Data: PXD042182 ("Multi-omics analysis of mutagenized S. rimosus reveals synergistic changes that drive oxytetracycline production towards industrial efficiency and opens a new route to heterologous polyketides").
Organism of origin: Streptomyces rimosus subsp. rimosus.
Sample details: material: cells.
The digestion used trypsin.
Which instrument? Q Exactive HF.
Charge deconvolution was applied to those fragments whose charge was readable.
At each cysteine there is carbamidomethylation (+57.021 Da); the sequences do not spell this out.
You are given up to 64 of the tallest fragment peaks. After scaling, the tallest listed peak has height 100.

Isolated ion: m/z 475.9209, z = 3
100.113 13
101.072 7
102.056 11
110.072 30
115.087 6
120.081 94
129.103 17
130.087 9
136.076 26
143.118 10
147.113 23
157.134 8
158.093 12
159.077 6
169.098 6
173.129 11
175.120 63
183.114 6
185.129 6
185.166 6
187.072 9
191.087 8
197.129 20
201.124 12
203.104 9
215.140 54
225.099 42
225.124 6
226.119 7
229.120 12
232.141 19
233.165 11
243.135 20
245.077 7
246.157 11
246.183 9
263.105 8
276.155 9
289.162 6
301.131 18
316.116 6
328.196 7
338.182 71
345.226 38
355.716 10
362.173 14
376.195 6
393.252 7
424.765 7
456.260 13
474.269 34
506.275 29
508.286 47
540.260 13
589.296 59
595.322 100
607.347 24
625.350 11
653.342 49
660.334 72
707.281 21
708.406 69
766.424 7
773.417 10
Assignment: SHIPAFLADEVAR (near certain)
Mods: none | Molecular formula: C64H100N18O19 | Bond coverage: 10 of 12 | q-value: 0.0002 | Source protein: Coproheme decarboxylase (cld, A0ABY3YWL2) | Species: Streptomyces rimosus | Order not fixed by the main ion series: S1-H2, P4-A5
Assigned peaks:
m/z 120.08: F immonium
m/z 660.33: y6
m/z 338.18: b3
m/z 175.12: y1
m/z 589.30: y5
m/z 653.34: b6
m/z 225.10: b2
m/z 345.23: y3
m/z 474.27: y4
m/z 110.07: H immonium
m/z 506.28: b5
m/z 456.26: y4-H2O
m/z 201.12: internal EV-CO
m/z 158.09: y1-NH3
m/z 229.12: internal EV
m/z 102.06: E immonium
m/z 246.16: y2
m/z 625.35: a6
m/z 773.42: y7
m/z 187.07: internal AD
m/z 157.13: internal LA-CO
m/z 328.20: y3-NH3
m/z 245.08: internal DE
m/z 766.42: b7
m/z 185.13: internal LA
m/z 316.12: internal ADE
m/z 159.08: internal AD-CO
m/z 169.10: internal PA